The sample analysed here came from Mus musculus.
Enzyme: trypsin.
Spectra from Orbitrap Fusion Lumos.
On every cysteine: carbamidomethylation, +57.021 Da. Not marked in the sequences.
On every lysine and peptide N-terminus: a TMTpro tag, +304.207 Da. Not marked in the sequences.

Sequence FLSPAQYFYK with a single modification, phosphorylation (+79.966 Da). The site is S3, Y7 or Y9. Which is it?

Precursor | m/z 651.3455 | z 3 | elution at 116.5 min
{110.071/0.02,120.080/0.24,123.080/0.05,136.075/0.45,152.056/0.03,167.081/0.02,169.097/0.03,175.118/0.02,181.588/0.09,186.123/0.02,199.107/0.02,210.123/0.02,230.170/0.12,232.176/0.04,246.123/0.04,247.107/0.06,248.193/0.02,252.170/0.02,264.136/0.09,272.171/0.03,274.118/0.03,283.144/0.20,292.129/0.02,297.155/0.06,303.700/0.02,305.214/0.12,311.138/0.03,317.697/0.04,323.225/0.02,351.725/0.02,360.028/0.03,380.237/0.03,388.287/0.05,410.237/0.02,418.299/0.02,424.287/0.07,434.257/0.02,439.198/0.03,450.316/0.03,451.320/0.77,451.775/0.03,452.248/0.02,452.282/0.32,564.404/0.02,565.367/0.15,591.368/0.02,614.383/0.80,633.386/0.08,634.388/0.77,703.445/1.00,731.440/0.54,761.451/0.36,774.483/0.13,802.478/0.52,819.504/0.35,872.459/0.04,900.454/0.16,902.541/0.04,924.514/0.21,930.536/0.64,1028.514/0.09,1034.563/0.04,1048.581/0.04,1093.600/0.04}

Site assignment: S3 (FLS(+79.97)PAQYFYK). The modification must be on S3, not on Y7, to fit b5 at 900.454, y4 at 924.514 and b6 at 1028.514. y2 at 614.383, y3 at 761.451 and y4 at 924.514 can be explained by S3 but not by Y9.

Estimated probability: 99%
Labelled peaks:
614.383 → y2
634.388 → b3-H3PO4
451.320 → y1
930.536 → b6-H3PO4
731.440 → b4-H3PO4
802.478 → b5-H3PO4
136.075 → immonium Y
761.451 → y3
452.282 → b1
120.080 → immonium F
924.514 → y4
283.144 → int(YF-CO)
900.454 → b5
565.367 → b2
305.214 → cleaved tag
1028.514 → b6
264.136 → int(QY-CO)
424.287 → a1
297.155 → int(PAQ)
1093.600 → b7-H3PO4
872.459 → a5
169.097 → int(PA)
311.138 → int(YF)
439.198 → int(QYF)
292.129 → int(QY)